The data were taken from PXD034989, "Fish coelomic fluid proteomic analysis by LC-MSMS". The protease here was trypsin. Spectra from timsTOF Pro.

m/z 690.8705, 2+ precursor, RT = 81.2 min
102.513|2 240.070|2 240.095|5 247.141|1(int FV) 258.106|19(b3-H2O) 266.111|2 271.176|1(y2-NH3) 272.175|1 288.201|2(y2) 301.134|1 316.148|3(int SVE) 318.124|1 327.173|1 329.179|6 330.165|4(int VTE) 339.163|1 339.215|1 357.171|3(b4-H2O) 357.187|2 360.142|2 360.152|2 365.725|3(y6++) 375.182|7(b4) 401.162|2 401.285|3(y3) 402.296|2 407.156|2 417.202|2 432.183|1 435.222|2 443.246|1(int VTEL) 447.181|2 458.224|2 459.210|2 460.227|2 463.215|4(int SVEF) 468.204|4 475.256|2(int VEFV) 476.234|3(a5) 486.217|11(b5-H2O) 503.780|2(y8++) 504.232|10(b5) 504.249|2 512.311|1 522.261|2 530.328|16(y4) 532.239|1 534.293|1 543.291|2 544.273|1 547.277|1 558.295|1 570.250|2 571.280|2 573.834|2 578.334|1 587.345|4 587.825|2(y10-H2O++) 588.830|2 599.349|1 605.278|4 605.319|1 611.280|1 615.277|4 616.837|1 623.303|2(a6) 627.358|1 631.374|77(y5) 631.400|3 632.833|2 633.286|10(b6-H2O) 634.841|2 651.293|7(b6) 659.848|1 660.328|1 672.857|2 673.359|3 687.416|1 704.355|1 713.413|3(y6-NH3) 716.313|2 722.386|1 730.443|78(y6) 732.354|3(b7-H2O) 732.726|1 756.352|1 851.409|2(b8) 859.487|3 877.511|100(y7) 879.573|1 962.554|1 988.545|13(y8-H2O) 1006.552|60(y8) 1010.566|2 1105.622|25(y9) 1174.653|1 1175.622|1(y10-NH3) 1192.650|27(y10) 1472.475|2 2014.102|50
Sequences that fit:
- STSVEFVTELLR | confident
Modifications: none
Precursor mass error: -2.3 ppm
Explained intensity: 74%
Backbone bonds with an ion: 9 of 11
Precursor neutral mass: 1379.726 Da